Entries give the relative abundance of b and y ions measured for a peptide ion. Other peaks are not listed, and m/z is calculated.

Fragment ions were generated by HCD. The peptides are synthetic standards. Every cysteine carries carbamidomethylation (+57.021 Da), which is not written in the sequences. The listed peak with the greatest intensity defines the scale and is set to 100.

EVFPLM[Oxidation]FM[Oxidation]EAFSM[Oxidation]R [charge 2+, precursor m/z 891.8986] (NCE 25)
[704.309] 100 "y11^2"
[777.843] 44 "y12^2"
[1407.611] 12 "y11"
[229.118] 9 "b2"
[1050.438] 7 "y8"
[409.186] 5 "y3"
[1197.474] 5 "y9"
[556.255] 4 "y4"
[756.334] 4 "y6"
[376.187] 3 "b3"
[903.370] 3 "y7"
[599.240] 2 "y9^2"
[627.292] 2 "y5"
[1310.558] 2 "y10"
[655.783] 1 "y10^2"
[733.359] 1 "b6"
[1554.679] 1 "y12"

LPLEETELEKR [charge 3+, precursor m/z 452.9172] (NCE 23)
[622.330] 100 "y10^2"
[573.804] 56 "y9^2"
[517.262] 15 "y8^2"
[211.144] 12 "b2"
[452.740] 6 "y7^2"
[273.174] 4 "y4^2"
[303.214] 4 "y2"
[388.219] 4 "y6^2"
[432.257] 4 "y3"
[545.341] 4 "y4"
[812.404] 2 "b7"
[904.473] 2 "y7"

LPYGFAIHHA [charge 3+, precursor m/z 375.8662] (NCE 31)
[227.114] 100 "y2"
[364.173] 87 "y3"
[752.384] 53 "y7"
[548.294] 31 "y5"
[915.447] 26 "y8"
[477.257] 24 "y4"
[695.362] 11 "y6"
[431.229] 8 "b4"
[458.227] 8 "y8^2"
[649.334] 7 "b6"
[211.144] 6 "b2"
[239.132] 6 "y4^2"
[348.185] 6 "y6^2"
[376.696] 6 "y7^2"
[578.297] 4 "b5"
[182.590] 3 "y3^2"
[274.651] 3 "y5^2"

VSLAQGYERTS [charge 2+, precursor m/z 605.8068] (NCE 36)
[911.422] 100 "y8"
[712.326] 99 "y6"
[840.385] 74 "y7"
[1111.538] 34 "y10"
[187.108] 27 "b2"
[1024.506] 26 "y9"
[363.199] 20 "y3"
[655.305] 15 "y5"
[300.192] 11 "b3"
[492.241] 10 "y4"
[207.098] 5 "y2"
[106.050] 2 "y1"

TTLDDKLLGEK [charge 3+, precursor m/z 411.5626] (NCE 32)
[446.261] 100 "y4"
[333.177] 95 "y3"
[917.494] 81 "y8"
[559.345] 72 "y5"
[147.113] 64 "y1"
[459.251] 63 "y8^2"
[515.793] 56 "y9^2"
[203.103] 53 "b2"
[401.737] 50 "y7^2"
[802.467] 41 "y7"
[687.440] 30 "y6"
[566.316] 23 "y10^2"
[344.224] 19 "y6^2"
[276.155] 11 "y2"
[431.214] 3 "b4"
[1030.578] 3 "y9"
[280.176] 1 "y5^2"
[546.241] 1 "b5"
[787.420] 1 "b7"

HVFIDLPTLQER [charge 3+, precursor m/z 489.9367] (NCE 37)
[237.135] 100 "b2"
[646.352] 86 "y5"
[612.314] 84 "b5"
[743.405] 71 "y6"
[725.398] 58 "b6"
[545.304] 54 "y4"
[175.119] 34 "y1"
[432.220] 34 "y3"
[384.203] 33 "b3"
[647.346] 22 "b11^2"
[497.287] 19 "b4"
[372.206] 18 "y6^2"
[304.162] 10 "y2"
[363.203] 2 "b6^2"
[856.489] 1 "y7"

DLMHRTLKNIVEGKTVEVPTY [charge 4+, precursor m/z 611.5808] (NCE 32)
[182.081] 100 "y1"
[611.840] 96 "b10^2"
[688.714] 30 "b18^3"
[380.182] 28 "y3"
[661.374] 22 "b11^2"
[229.118] 19 "b2"
[555.298] 15 "b9^2"
[655.691] 13 "b17^3"
[283.129] 12 "y2"
[498.276] 12 "b8^2"
[725.895] 12 "b12^2"
[818.454] 12 "b14^2"
[983.033] 12 "b17^2"
[1032.567] 10 "b18^2"
[918.512] 9 "b16^2"
[754.406] 7 "b13^2"
[867.451] 7 "b7"
[612.677] 6 "b16^3"
[649.702] 6 "y17^3"
[995.545] 6 "b8"
[721.065] 4 "b19^3"
[754.747] 4 "b20^3"
[868.977] 4 "b15^2"
[579.654] 3 "b15^3"
[597.668] 1 "y16^3"

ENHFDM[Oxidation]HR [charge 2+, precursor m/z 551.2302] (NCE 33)
[429.687] 100 "y6^2"
[721.309] 69 "y5"
[175.119] 52 "y1"
[574.240] 39 "y4"
[381.152] 38 "b3"
[486.709] 30 "y7^2"
[459.213] 22 "y3"
[858.368] 20 "y6"
[312.178] 15 "y2"
[643.247] 11 "b5"
[528.220] 5 "b4"
[244.093] 3 "b2"

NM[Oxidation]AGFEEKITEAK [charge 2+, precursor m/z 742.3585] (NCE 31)
[262.086] 100 "b2"
[1222.631] 71 "y11"
[1151.594] 66 "y10"
[218.150] 47 "y2"
[147.113] 30 "y1"
[448.240] 29 "y4"
[947.504] 25 "y8"
[1094.573] 25 "y9"
[611.819] 22 "y11^2"
[333.123] 21 "b3"
[561.324] 20 "y5"
[390.144] 13 "b4"
[818.462] 12 "y7"
[347.193] 11 "y3"
[576.301] 11 "y10^2"
[685.337] 11 "y12^2"
[795.298] 8 "b7"

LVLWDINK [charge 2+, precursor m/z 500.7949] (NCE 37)
[261.156] 100 "y2"
[213.160] 88 "b2"
[489.267] 60 "y4"
[675.346] 50 "y5"
[374.240] 47 "y3"
[788.430] 46 "y6"
[147.113] 15 "y1"
[887.499] 7 "y7"
[326.244] 3 "b3"
[245.137] 2 "y4^2"
[394.719] 1 "y6^2"
[627.350] 1 "b5"

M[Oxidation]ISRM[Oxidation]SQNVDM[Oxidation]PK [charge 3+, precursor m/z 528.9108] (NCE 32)
[662.803] 100 "y11^2"
[719.339] 73 "y6"
[244.166] 56 "y2"
[506.228] 51 "y4"
[605.296] 36 "y5"
[391.201] 26 "y3"
[261.127] 20 "b2"
[619.287] 10 "y10^2"
[490.718] 9 "b8^2"
[738.327] 9 "b6"
[147.113] 6 "y1"
[326.151] 6 "b5^2"
[369.667] 6 "b6^2"
[433.697] 6 "b7^2"
[866.386] 6 "b7"
[252.634] 5 "b4^2"
[651.295] 5 "b5"
[348.159] 4 "b3"
[504.260] 4 "b4"
[540.252] 4 "b9^2"
[847.398] 4 "y7"
[980.429] 4 "b8"
[303.152] 2 "y5^2"
[360.173] 2 "y6^2"